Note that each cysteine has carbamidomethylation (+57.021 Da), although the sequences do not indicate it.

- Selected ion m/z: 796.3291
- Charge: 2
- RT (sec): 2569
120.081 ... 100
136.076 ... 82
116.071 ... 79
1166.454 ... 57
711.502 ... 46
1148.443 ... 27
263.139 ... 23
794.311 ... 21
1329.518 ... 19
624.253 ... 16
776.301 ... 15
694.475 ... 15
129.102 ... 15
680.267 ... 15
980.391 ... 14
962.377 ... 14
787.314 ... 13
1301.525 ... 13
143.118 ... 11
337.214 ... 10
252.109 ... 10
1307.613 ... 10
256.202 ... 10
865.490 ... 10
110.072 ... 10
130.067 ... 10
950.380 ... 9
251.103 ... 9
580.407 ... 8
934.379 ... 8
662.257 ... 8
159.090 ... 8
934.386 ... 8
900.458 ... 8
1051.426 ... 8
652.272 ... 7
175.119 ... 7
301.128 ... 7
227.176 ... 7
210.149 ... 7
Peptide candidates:
1) ESYYHNWADYFP - 99%
Monoisotopic mass: 1590.6416 Da
Explained intensity: 71%
Cleavages seen: 7 of 11
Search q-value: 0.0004
From protein: Uncharacterized protein (LOC112275862, A0A2K1IK78)
Order not shown by the fragments: E1-H5
What each peak is: 116.071 y1, 263.139 y2, 680.267 b5, 794.311 b6, 980.391 b7, 1051.426 b8, 1166.454 b9, 1329.518 b10, 662.257 b5-H2O, 776.301 b6-H2O, 962.377 b7-H2O, 1148.443 b9-H2O, 652.272 a5, 1301.525 a10, 251.103 int. SY, 252.109 int. HN, 301.128 int. YH, 110.072 immonium H, 120.081 immonium F, 136.076 immonium Y, 159.090 immonium W

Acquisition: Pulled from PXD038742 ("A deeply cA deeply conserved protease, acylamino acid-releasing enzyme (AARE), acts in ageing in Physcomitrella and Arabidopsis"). Conditions of this sample: organism: Physcomitrella patens. The proteins were cleaved with trypsin. The instrument was Q Exactive.